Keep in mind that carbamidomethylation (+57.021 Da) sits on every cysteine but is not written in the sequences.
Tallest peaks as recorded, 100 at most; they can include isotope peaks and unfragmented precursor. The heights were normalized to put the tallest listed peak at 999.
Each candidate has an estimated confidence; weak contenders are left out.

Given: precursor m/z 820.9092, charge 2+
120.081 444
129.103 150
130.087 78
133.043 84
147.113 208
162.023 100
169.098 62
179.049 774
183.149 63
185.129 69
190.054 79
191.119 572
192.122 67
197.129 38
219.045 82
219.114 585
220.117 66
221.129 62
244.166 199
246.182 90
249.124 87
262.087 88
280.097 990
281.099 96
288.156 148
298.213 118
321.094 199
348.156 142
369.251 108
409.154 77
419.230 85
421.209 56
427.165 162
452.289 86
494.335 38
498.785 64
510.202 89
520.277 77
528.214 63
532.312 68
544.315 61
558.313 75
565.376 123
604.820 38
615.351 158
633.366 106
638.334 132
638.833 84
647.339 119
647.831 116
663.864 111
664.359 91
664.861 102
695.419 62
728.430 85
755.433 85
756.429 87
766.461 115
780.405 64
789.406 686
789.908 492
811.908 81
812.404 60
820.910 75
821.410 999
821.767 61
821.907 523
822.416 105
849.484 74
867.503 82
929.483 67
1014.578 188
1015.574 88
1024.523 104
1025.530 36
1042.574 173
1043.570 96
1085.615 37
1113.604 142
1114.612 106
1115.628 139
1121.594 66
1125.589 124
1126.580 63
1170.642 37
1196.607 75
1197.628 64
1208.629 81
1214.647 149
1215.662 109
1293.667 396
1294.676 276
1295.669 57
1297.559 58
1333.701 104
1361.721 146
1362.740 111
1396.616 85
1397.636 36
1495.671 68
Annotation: 179.049 y1 +C, 280.097 y2 +T, 427.165 y3 +F, 528.214 y4 +T, 1024.523 y9, 1125.589 y10 +T, 1196.607 y11 +A, 1293.667 y12 +P, 647.339 y12^2, 219.114 b2 +AF, 348.156 b3 +E, 929.483 b9, 1042.574 b10 +I, 1113.604 b11 +A, 1214.647 b12 +T, 1361.721 b13 +F, 262.087 y2-H2O, 409.154 y3-H2O, 510.202 y4-H2O, 638.334 y12-H2O^2, 1197.628 b12-NH3, 191.119 a2, 1014.578 a10, 1085.615 a11, 811.908 precursor-H2O^2, 820.910 precursor^2, 169.098 int PA, 185.129 int IA, 221.129 int TF-CO, 249.124 int TF, 421.209 int ATFT, 120.081 imm F, 133.043 imm C(cam), 192.122 a2 iso1, 220.117 b2 iso1, 281.099 y2 iso1, 638.833 y12-H2O^2 iso1, 812.404 precursor-H2O^2 iso1, 1015.574 a10 iso1, 1025.530 y9 iso1, 1043.570 b10 iso1, 1114.612 b11 iso1, 1294.676 y12 iso1, 1295.669 y12 iso2
Best hit: AFEPATGRVIATFTC
Probability correct: 99%
Close rivals: -
Mods: only the fixed ones | Calculated mass: 1639.8028 Da | Share of listed intensity explained: 50% | Bond coverage: 11 of 14 | Organism: Homo sapiens | Neutral mass: 1639.804 Da

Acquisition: Taxonomy: Homo sapiens. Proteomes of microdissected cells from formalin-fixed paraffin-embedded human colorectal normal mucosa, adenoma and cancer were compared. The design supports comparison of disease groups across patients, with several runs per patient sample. Recorded for this sample: material: colorectal tissue, microdissected cells (FFPE); clinical group: cancer. Fragmentation type: HCD.